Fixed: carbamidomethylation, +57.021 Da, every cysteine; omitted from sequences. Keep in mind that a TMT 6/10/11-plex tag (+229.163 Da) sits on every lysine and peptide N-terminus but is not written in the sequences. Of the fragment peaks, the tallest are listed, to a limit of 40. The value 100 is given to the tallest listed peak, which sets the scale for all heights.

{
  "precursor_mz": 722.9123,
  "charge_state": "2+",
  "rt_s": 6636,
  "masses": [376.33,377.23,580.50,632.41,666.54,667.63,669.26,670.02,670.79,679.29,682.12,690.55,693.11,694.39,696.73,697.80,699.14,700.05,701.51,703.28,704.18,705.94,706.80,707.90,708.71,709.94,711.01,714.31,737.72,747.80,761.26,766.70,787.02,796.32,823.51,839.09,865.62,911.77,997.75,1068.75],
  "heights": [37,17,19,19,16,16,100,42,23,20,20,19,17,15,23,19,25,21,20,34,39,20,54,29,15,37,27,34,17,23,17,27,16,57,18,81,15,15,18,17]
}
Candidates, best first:
1. FASSGSVFGK (confident, 99%)
Elemental formula: C61[13C]8H107N13[15N]2O18 | Calculated monoisotopic mass: 1443.8128 Da | Bonds covered: 5 of 9 | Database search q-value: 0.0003 | From protein: Teneurin-4 (TENM4, Q6N022) | Species: Homo sapiens
Annotation:
- y1, 376.33
- y3, 580.50
- b5 or y4, 679.29
- precursor-H2O²⁺, 714.31
- y5 or b6, 766.70
- y6, 823.51
- b7, 865.62
- y8, 997.75
- y9, 1068.75

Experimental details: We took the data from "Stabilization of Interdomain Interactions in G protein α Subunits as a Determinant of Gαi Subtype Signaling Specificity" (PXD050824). This one is from Homo sapiens. On-bead tryptic digestion of proximity-labeled proteins, TMT 11-plex labeling, high-pH reversed-phase fractionation into eight fractions; nanoLC C18 50 cm, Orbitrap Fusion with multinotch SPS-MS3 quantitation. The sample was digested using trypsin. Spectra were acquired by CID fragmentation; the instrument was Orbitrap Fusion. Fragment tolerance: 0.5 m/z.